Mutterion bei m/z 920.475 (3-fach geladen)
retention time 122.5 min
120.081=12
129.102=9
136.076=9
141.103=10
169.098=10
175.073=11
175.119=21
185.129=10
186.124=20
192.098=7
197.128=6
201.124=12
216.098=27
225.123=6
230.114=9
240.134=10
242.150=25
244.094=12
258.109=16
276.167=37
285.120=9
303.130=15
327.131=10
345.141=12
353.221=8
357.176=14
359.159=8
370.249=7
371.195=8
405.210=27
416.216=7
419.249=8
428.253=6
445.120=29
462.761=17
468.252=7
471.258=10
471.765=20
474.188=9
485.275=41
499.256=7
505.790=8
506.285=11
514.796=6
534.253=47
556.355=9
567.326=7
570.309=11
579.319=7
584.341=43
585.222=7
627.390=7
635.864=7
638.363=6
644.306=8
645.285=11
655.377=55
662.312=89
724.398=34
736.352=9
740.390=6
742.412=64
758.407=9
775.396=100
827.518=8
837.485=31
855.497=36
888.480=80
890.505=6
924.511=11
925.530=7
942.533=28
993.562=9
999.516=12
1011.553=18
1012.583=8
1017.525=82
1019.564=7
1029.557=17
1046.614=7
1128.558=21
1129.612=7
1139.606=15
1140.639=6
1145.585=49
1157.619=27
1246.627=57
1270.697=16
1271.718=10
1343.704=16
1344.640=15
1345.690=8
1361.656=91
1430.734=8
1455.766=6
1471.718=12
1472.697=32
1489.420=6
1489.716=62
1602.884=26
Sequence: (cam)-LAKDVASLSSQLQDTQELLQEETR
Match confidence: 0.70
Runners-up: anything else (0.30)
Precursor neutral mass: 2758.403 Da
Interpreted peaks: y1+ (175.119), y2+ (276.167), y3+ (405.210), y4+ (534.253), y5+ (662.312), y6+ (775.396), y7+ (888.480), y8+ (1017.525), y9+ (1145.585), y10+ (1246.627), y11+ (1361.656), y12+ (1489.716), b2+ (242.150), b3+ (370.249), b4+ (485.275), b5+ (584.341), b6+ (655.377), b7+ (742.412), b8+ (855.497), b8++ (428.253), b9+ (942.533), b9++ (471.765), b10+ (1029.557), b11+ (1157.619), b11++ (579.319), b12+ (1270.697), y5-H2O+ (644.306), y5-NH3+ (645.285), y8-H2O+ (999.516), y9-NH3+ (1128.558), y11-NH3+ (1344.640), y12-H2O+ (1471.718), y12-NH3+ (1472.697), y12-H2O++ (736.352), b3-NH3+ (353.221), b4-NH3+ (468.252), b7-H2O+ (724.398), b8-H2O+ (837.485), b8-H2O++ (419.249), b9-H2O+ (924.511), b9-H2O++ (462.761), b10-H2O+ (1011.553), b11-H2O+ (1139.606), b11-H2O++ (570.309), SS internal (175.073), SL internal (201.124), SQ internal (216.098), TQ internal (230.114), QD internal (244.094), QE internal (258.109), SSQ-H2O internal (285.120), SSQ internal (303.130), QDT-H2O internal (327.131), QDT internal (345.141), LQD internal (357.176), TQE internal (359.159), QEL internal (371.195), LSSQ internal (416.216)

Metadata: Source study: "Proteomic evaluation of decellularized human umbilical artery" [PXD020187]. The origin of the sample is Homo sapiens. Conditions of this sample: material: umbilical artery; treatment: native (not decellularized). Digestion: trypsin. Tandem mass spectra were obtained on LTQ by means of HCD fragmentation.